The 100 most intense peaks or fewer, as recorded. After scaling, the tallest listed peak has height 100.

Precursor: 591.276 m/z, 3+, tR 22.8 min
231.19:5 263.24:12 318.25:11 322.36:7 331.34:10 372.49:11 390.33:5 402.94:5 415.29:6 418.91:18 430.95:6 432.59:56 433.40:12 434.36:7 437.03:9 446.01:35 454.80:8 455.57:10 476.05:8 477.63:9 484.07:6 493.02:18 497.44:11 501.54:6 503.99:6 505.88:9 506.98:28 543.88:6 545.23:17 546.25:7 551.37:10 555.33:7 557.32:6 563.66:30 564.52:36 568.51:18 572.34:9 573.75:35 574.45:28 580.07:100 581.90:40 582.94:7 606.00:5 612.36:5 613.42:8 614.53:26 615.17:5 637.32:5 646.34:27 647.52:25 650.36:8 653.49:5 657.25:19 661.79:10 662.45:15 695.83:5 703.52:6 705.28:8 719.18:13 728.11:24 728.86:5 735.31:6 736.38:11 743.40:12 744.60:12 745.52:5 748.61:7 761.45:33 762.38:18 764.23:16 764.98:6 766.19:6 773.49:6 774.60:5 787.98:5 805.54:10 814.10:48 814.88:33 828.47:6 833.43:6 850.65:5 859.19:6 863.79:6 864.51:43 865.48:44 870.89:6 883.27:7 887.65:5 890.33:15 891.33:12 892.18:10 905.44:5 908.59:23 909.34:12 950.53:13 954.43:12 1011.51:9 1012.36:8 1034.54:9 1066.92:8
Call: VKDGGDYEFDTINGNK
Probability correct: 99%
Mods: none; Molecular formula: C76H114N20O29; Theoretical neutral mass: 1770.8061 Da; Bond coverage: 7 of 15; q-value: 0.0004; Protein: Copper amine oxidase-like N-terminal domain-containing protein (CLNEO_01590, A0A136WHZ4); Protein positions: 263-278; Organism: Anaerotignum neopropionicum; Observed mass: 1770.806 Da; Order not fixed by the main ion series: V1-D6, I12-N13, G14-K16
Matched peaks: 318.25 y3, 415.29 y4-NH3, 432.59 b8^2 or y4, 454.80 y8^2, 497.44 b9-H2O^2, 545.23 y5, 546.25 y5 M+1, 572.34 b6, 614.53 b11^2, 646.34 y6, 728.11 b13^2, 735.31 b7, 743.40 y7-H2O, 761.45 y7, 762.38 y7 M+1, 864.51 b8, 908.59 y8, 1011.51 b9

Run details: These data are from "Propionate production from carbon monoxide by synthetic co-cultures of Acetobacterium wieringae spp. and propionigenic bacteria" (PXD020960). Organisms in this study: Acetobacterium wieringae and Anaerotignum neopropionicum DSM 3847. Recorded for this sample: strain: Acetobacterium wieringae strain JM + Anaerotignum neopropionicum DSM 3847; material: cell pellet; treatment: carbon monoxide with 20 mM acetate; medium: basal medium with 1 mM formate, 0.1 g/L yeast extract, 20 mM acetate, CO/N2/CO2 (50:30:20) headspace; time: day 15; extract: SDS lysate, in-gel trypsin digest; fraction: gel slice 2. Proteolytic enzyme: trypsin. Fragmentation: CID; instrument: LTQ Orbitrap. The fragment scans are low resolution (about ±0.5 m/z).